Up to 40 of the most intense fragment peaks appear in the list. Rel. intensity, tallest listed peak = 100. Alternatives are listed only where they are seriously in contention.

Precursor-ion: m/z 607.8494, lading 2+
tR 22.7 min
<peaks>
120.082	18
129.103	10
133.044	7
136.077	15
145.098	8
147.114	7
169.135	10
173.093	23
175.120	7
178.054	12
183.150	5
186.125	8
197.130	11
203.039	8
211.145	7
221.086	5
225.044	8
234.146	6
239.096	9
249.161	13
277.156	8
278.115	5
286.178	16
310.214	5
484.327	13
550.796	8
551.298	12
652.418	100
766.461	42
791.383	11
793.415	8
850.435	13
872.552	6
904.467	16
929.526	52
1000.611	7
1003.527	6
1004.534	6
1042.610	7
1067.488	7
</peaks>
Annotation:
| m/z | ion |
|---|---|
| 175.12 | y1 +R |
| 484.33 | y4 +PVL |
| 652.42 | y6 +PA |
| 766.46 | y7 +N |
| 929.53 | y8 +Y |
| 1042.61 | y9 +I |
| 173.09 | b2 +TA |
| 286.18 | b3 +I |
| 145.10 | a2 |
| 169.14 | internal-PV-CO |
| 197.13 | internal-PV |
| 249.16 | internal-IY-CO |
| 277.16 | internal-IY |
| 278.12 | internal-YN |
| 310.21 | internal-PVL |
| 136.08 | immonium Y |
Hits:
1. TAIYNPAPVLR - 99%
Formula: C56H91N15O15
Calculated mass: 1213.6819 Da
Mass error: +1.9 ppm
Residues whose order the peaks leave open: T1-A2, P6-A7, P8-L10

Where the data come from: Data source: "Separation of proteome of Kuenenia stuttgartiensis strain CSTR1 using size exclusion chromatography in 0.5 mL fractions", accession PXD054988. Sample source (organism): Candidatus Kuenenia stuttgartensis. Sample details: run type: fraction series; strain: CSTR1; material: cell extract; extract: size exclusion fraction F3 (0.5 mL); fraction: F3. Cleavage enzyme: trypsin. Fragmentation: HCD; instrument: Orbitrap Fusion.